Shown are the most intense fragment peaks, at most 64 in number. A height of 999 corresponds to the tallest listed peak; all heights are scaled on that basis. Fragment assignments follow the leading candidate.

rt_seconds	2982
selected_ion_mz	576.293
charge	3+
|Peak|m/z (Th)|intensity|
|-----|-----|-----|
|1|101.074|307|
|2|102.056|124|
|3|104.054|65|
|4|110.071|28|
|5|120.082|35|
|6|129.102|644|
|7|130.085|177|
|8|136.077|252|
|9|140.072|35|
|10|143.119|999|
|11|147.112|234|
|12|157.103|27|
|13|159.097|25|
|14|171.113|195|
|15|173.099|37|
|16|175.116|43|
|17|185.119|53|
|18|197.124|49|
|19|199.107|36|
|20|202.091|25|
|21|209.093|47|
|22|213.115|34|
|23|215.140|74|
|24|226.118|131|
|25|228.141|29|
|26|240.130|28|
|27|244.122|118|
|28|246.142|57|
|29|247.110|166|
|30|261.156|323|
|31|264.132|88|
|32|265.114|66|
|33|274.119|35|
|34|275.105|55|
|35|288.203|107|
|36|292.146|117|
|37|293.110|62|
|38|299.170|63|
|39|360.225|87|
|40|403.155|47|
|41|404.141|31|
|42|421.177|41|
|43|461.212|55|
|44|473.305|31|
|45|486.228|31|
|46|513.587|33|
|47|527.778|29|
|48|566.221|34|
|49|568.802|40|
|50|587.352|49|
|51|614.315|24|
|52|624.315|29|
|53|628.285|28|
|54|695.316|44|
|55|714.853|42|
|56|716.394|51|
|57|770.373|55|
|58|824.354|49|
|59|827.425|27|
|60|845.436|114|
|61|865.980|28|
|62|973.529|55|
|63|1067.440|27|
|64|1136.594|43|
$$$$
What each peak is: 102.056 [imm E], 129.102 [y1-H2O], 130.085 [y1-NH3], 136.077 [imm Y], 143.119 [a2], 147.112 [y1], 171.113 [b2], 261.156 [y2], 299.170 [b3], 360.225 [y3], 473.305 [y4], 568.802 [y9^2], 587.352 [y5], 624.315 [y10-H2O^2], 714.853 [y11^2], 716.394 [y6], 770.373 [y12-NH3^2], 827.425 [y7-H2O], 845.436 [y7], 973.529 [y8], 1136.594 [y9]
Candidate: GIQYEYKEENLVNK
Assignment confidence: very high
Molecular formula: C77H119N19O26 | Calculated mass: 1725.8574 Da | Intensity explained: 59% | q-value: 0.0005 | Order not shown by the fragments: G1-I2, Y4-E5

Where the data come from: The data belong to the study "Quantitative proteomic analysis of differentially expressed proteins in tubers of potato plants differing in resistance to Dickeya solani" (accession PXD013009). The sample comes from Solanum tuberosum. Experimental condition: material: tuber tissue. The proteins had been digested by trypsin. Instrument: Q Exactive.